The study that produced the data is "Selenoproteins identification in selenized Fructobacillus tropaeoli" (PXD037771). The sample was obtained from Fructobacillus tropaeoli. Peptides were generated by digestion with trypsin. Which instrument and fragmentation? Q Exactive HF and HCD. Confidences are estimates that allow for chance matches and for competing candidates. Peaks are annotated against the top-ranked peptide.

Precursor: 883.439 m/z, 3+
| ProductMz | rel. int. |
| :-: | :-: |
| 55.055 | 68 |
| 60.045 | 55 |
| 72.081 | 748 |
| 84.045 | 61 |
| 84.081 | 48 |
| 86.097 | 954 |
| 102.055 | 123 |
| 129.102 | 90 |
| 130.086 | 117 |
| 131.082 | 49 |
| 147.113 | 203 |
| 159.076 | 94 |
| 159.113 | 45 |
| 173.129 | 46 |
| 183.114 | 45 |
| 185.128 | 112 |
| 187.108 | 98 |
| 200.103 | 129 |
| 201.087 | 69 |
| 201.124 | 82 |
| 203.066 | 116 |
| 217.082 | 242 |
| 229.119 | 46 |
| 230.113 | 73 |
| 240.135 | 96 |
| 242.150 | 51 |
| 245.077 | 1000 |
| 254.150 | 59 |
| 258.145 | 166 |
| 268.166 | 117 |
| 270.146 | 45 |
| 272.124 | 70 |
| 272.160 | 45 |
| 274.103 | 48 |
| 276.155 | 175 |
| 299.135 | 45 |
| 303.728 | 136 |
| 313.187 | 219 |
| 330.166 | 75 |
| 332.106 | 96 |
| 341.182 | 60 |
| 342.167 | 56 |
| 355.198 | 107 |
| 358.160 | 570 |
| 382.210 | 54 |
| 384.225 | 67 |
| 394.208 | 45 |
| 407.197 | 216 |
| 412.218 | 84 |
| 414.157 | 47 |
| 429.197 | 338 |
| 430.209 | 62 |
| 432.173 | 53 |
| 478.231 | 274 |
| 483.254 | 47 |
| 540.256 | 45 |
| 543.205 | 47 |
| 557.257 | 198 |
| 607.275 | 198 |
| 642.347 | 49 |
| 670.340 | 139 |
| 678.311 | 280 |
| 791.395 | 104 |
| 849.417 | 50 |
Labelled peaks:
m/z 60.05: imm. S
m/z 72.08: imm. V
m/z 84.05: imm. E-H2O
m/z 84.08: imm. K-NH3
m/z 86.10: imm. L/I
m/z 102.06: imm. E
m/z 129.10: y1-H2O
m/z 130.09: y1-NH3
m/z 131.08: int. AS-CO
m/z 147.11: y1
m/z 159.08: int. AS
m/z 173.13: int. SI-CO
m/z 183.11: int. SI-H2O
m/z 185.13: int. IA
m/z 200.10: int. AQ
m/z 201.09: int. AE
m/z 201.12: int. SI
m/z 203.07: int. SD
m/z 217.08: a2
m/z 229.12: int. EV
m/z 230.11: int. SAA
m/z 242.15: int. QI
m/z 245.08: b2
m/z 254.15: int. IAS-H2O
m/z 258.15: y2-H2O
m/z 272.12: int. AEA
m/z 272.16: int. IAS
m/z 274.10: int. ASD
m/z 276.16: y2
m/z 313.19: int. IAQ
m/z 330.17: a3
m/z 332.11: int. SDE
m/z 358.16: b3
m/z 384.23: int. AQIA
m/z 407.20: y3
m/z 429.20: b4
m/z 478.23: y4
m/z 557.26: b5
m/z 607.28: y5
m/z 642.35: a6
m/z 670.34: b6
m/z 678.31: y6
m/z 791.40: y7
Candidate sequences:
1) DEIAQIASISAASDEVGSLIAEAMEK (0.90)
Intensity explained: 85%
Bonds covered: 12 of 25
Protein: Chaperonin GroEL (groEL, A0A3F3GZF0)
Protein positions: 141-166